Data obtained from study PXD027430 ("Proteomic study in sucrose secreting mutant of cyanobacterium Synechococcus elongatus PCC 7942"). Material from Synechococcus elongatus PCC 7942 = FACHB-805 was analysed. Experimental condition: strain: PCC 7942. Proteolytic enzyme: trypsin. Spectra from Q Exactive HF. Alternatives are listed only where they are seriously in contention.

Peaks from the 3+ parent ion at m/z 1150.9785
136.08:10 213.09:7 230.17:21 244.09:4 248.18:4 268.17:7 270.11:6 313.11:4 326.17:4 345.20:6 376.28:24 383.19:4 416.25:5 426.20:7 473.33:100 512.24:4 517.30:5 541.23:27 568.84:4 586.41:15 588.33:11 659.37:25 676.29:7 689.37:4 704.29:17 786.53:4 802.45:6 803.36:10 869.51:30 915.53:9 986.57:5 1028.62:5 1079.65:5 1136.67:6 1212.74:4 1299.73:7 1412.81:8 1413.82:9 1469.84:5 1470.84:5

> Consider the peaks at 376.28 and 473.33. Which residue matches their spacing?
The separation is 97.05, consistent with proline (P) at residue mass 97.05.

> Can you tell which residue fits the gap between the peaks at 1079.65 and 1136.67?
The gap is 57.02, which matches glycine (G), residue mass 57.02.

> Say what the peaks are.
376.28 y1 | 473.33 y2 | 586.41 y3 | 786.53 y5 | 416.25 b1 | 517.30 b2 | 588.33 b3 | 659.37 b4 | 869.51 b6 | 1079.65 b8 | 1136.67 b9 | 1299.73 b10 | 1412.81 b11 | 1469.84 b12 | 213.09 int. PD | 244.09 int. NE | 268.17 int. PLG | 270.11 int. GPD | 326.17 int. PDL | 383.19 int. LGPD | 512.24 int. PDLAD | 136.08 imm(Y) | 230.17 whole tag | 1413.82 b11 isotope | 1470.84 b12 isotope

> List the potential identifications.
* (tmt)-WTAAPLPLGYLGPDLADSAIAVNESIIPK(tmt)	99%

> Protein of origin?
Proline--tRNA ligase (proS, Q31LT0), residues 342 to 370 (not unique: other genes encoding it, 1).

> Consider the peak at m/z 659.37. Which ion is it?
The peak at m/z 659.37 belongs to b4, i.e. the first 4 residues (WTAA), charge 1+.

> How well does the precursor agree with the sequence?
theoretical_mz=1150.9811; error=-2.3 ppm.